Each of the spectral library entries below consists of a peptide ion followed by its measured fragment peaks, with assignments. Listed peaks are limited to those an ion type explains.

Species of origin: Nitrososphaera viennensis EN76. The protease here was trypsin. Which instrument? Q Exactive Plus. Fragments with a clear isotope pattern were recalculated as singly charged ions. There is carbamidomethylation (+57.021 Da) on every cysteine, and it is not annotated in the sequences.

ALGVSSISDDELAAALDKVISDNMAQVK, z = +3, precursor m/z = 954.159
#1 [242.150] 10000 [b3+]
#2 [244.129] 1199 [internal DK]
#3 [246.181] 1279 [y2+]
#4 [270.179] 233 [internal LGV]
#5 [313.223] 5942 [a4+]
#6 [341.217] 1747 [b4+]
#7 [357.212] 433 [y3-NH3+]
#8 [358.162] 203 [internal DEL]
#9 [374.241] 395 [y3+]
#10 [410.241] 244 [b5-H2O+]
#11 [428.251] 463 [b5+]
#12 [445.279] 543 [y4+]
#13 [447.135] 206 [internal SDDE]
#14 [497.273] 343 [b6-H2O+]
#15 [515.280] 490 [b6+]
#16 [576.316] 244 [y5+]
#17 [690.358] 1774 [y6+]
#18 [805.389] 238 [y7+]
#19 [892.421] 2725 [y8+]
#20 [958.512] 248 [y18++]
#21 [1005.503] 2170 [y9+]
#22 [1073.527] 333 [y20++]
#23 [1104.570] 1764 [y10+]
#24 [1232.668] 763 [y11+]
#25 [1347.692] 2013 [y12+]
#26 [1460.776] 1185 [y13+]
#27 [1531.809] 1074 [y14+]
#28 [1602.838] 1919 [y15+]
#29 [1673.900] 967 [y16+]
#30 [2233.100] 8623 [y21+]
#31 [2433.216] 3188 [y23+]
Match probability: 0.99

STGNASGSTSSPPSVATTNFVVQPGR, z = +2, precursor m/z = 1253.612
#1 [175.119] 271 [y1+]
#2 [329.193] 3264 [y3+]
#3 [414.162] 140 [b5-NH3+]
#4 [431.190] 190 [b5+]
#5 [439.239] 124 [y4-H2O+]
#6 [452.253] 128 [internal PPSVA]
#7 [457.251] 1396 [y4+]
#8 [501.191] 124 [b6-NH3+]
#9 [518.223] 150 [b6+]
#10 [556.322] 912 [y5+]
#11 [655.389] 578 [y6+]
#12 [746.287] 101 [b9-NH3+]
#13 [802.457] 144 [y7+]
#14 [916.495] 155 [y8+]
#15 [919.371] 191 [b11-H2O+]
#16 [937.395] 113 [b11+]
#17 [1017.548] 201 [y9+]
#18 [1118.586] 538 [y10+]
#19 [1189.634] 1895 [y11+]
#20 [1472.784] 759 [y14+]
#21 [1569.841] 10000 [y15+]
#22 [1656.867] 1750 [y16+]
#23 [1743.901] 1072 [y17+]
#24 [1844.946] 810 [y18+]
#25 [1931.978] 122 [y19+]
#26 [1988.991] 672 [y20+]
Match probability: 0.99

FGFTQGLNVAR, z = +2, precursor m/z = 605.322
#1 [86.097] 712 [immonium L/I]
#2 [101.071] 342 [immonium Q]
#3 [120.081] 10000 [immonium F]
#4 [175.119] 861 [y1+]
#5 [177.102] 790 [a2+]
#6 [205.097] 1945 [b2+]
#7 [221.128] 521 [internal FT-CO]
#8 [230.113] 442 [internal TQ]
#9 [231.112] 290 [internal FT-H2O]
#10 [246.156] 687 [y2+]
#11 [249.124] 273 [internal FT]
#12 [288.134] 361 [internal GFT-H2O]
#13 [306.144] 175 [internal GFT]
#14 [345.225] 365 [y3+]
#15 [352.166] 670 [b3+]
#16 [435.201] 358 [b4-H2O+]
#17 [453.212] 226 [b4+]
#18 [459.265] 767 [y4+]
#19 [572.350] 406 [y5+]
#20 [629.373] 4634 [y6+]
#21 [740.410] 498 [y7-NH3+]
#22 [757.430] 2795 [y7+]
#23 [858.478] 3203 [y8+]
#24 [1005.539] 446 [y9+]
#25 [1062.572] 724 [y10+]
Match probability: 0.99

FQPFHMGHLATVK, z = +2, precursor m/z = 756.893
#1 [110.072] 945 [immonium H]
#2 [120.081] 8564 [immonium F]
#3 [129.102] 10000 [y1-H2O+]
#4 [130.086] 1508 [y1-NH3+]
#5 [147.113] 3655 [y1+]
#6 [185.127] 234 [internal LA]
#7 [246.180] 369 [y2+]
#8 [259.107] 1934 [b2-NH3+]
#9 [276.134] 3735 [b2+]
#10 [347.229] 399 [y3+]
#11 [382.186] 869 [internal PFH]
#12 [497.273] 766 [y9++]
#13 [531.348] 241 [y5+]
#14 [610.318] 471 [y11-H2O++]
#15 [725.425] 1261 [y7+]
#16 [856.463] 1425 [y8+]
#17 [993.524] 1831 [y9+]
#18 [1219.628] 506 [y11-H2O+]
#19 [1237.649] 8857 [y11+]
Match probability: 0.99

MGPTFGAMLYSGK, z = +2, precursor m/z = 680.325
#1 [104.053] 3303 [immonium M]
#2 [120.081] 812 [immonium F]
#3 [127.087] 1235 [internal GP-CO]
#4 [129.102] 9492 [y1-H2O+]
#5 [130.086] 232 [y1-NH3+]
#6 [136.076] 1097 [immonium Y]
#7 [147.112] 626 [y1+]
#8 [155.081] 905 [internal GP]
#9 [161.074] 355 [a2+]
#10 [171.113] 3591 [internal PT-CO]
#11 [181.097] 1952 [internal PT-H2O]
#12 [186.124] 274 [y2-H2O+]
#13 [189.069] 701 [b2+]
#14 [199.108] 3987 [internal PT]
#15 [204.134] 1818 [y2+]
#16 [238.118] 2130 [internal GPT-H2O]
#17 [256.129] 1670 [internal GPT]
#18 [260.106] 845 [internal GAM]
#19 [286.122] 863 [b3+]
#20 [291.166] 4507 [y3+]
#21 [369.160] 1072 [b4-H2O+]
#22 [373.190] 741 [internal GAML]
#23 [387.166] 670 [b4+]
#24 [403.198] 481 [internal GPTF]
#25 [454.230] 3613 [y4+]
#26 [516.225] 807 [b5-H2O+]
#27 [528.762] 621 [y10-H2O++]
#28 [567.314] 1660 [y5+]
#29 [605.272] 196 [internal PTFGAM]
#30 [614.808] 227 [y12++]
#31 [698.360] 1733 [y6+]
#32 [769.388] 1753 [y7+]
#33 [826.413] 10000 [y8+]
#34 [973.479] 8682 [y9+]
#35 [1074.527] 3269 [y10+]
#36 [1171.583] 2191 [y11+]
#37 [1228.594] 1582 [y12+]
Match probability: 0.99